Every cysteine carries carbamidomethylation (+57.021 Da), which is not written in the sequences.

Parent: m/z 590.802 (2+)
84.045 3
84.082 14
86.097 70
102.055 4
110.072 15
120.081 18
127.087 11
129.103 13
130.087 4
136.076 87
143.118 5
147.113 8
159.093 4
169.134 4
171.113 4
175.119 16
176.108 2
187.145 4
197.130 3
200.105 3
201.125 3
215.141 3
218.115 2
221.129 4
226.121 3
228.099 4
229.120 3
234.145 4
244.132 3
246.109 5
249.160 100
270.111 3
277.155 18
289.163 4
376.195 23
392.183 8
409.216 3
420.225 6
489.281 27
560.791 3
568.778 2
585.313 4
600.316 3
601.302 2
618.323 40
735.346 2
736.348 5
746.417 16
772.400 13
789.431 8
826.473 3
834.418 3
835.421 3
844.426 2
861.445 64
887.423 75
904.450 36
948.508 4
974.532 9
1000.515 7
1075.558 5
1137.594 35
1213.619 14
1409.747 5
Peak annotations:
| m/z | ion |
|---|---|
| 175.12 | y1 +R |
| 289.16 | y2 +N |
| 376.20 | y3 +S |
| 489.28 | y4 +L |
| 618.32 | y5 +E |
| 789.43 | y6 +K[+43.0058] |
| 904.45 | y7 +D |
| 277.16 | b2 +YI |
| 392.18 | b3 +D |
| 600.32 | y5-18 |
| 772.40 | y6-17 |
| 887.42 | y7-17 |
| 1000.52 | y8-17 |
| 249.16 | a2 |
| 201.13 | LS internal |
| 229.12 | ID internal |
| 84.05 | E-18 immonium |
| 86.10 | L/I immonium |
| 102.06 | E immonium |
| 136.08 | Y immonium |
Proposed sequence: YIDK[+43.0058]ELSNR - 90%
Modified residues: carbamylation on K4
Theoretical neutral mass: 1179.5884 Da
Matched intensity: 62%
Bond coverage: 7 of 8
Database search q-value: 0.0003
Observed mass: 1179.589 Da

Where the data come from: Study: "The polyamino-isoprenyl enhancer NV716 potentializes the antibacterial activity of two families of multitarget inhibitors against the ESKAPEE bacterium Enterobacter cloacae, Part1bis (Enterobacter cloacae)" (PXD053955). The sample derives from Enterobacter cloacae. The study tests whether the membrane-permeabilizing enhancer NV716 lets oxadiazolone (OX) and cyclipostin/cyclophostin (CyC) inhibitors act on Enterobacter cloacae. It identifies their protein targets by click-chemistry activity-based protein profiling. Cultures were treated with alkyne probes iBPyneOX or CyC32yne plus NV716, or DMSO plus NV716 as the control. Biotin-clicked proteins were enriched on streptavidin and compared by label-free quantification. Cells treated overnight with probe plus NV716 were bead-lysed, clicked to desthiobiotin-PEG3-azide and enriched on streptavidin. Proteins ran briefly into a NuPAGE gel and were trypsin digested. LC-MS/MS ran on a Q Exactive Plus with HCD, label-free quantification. The protease here was trypsin. Analysis was carried out on Q Exactive Plus. The peak lists were processed by MaxQuant, which moves fragments of known charge to their 1+ m/z.